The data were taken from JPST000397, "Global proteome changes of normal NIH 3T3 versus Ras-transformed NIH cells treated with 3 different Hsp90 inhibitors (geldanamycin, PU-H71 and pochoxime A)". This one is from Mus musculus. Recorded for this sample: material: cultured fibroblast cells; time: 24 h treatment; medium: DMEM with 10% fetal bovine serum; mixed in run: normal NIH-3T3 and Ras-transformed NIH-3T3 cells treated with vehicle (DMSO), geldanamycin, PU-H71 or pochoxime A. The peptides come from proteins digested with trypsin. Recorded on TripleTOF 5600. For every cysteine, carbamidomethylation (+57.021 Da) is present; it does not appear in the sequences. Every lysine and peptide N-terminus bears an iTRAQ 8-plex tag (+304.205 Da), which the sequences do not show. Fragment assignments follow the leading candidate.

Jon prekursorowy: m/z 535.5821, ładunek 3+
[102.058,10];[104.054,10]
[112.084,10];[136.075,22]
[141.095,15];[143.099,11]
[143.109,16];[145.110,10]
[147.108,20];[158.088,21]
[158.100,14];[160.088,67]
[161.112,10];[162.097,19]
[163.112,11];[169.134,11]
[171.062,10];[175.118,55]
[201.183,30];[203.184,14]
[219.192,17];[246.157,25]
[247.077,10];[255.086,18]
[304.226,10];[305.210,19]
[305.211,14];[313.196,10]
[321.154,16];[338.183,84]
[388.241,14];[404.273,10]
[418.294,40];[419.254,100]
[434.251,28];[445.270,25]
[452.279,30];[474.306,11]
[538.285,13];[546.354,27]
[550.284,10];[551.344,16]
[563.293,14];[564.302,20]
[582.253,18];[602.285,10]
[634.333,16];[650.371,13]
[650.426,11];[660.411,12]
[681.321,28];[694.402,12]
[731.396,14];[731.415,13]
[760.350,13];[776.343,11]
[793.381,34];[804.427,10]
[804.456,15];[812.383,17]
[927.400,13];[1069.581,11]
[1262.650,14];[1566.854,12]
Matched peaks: 175.118 -> y1, 338.183 -> y2, 582.253 -> y4, 681.321 -> y5, 927.400 -> y7, 419.254 -> b1, 793.381 -> b4, 321.154 -> y2-NH3, 104.054 -> imm M, 136.075 -> imm Y, 305.211 -> intact tag
Interpretation: NMQDMVEDYR
How sure: very high
Other possibilities: nothing close
Mods: only the fixed ones | Calculated monoisotopic mass: 1603.7277 Da | Precursor error: -2.0 ppm | Protein's organism: Homo sapiens | Precursor neutral mass: 1603.724 Da | Order not fixed by the main ion series: M2-Q3, E7-D8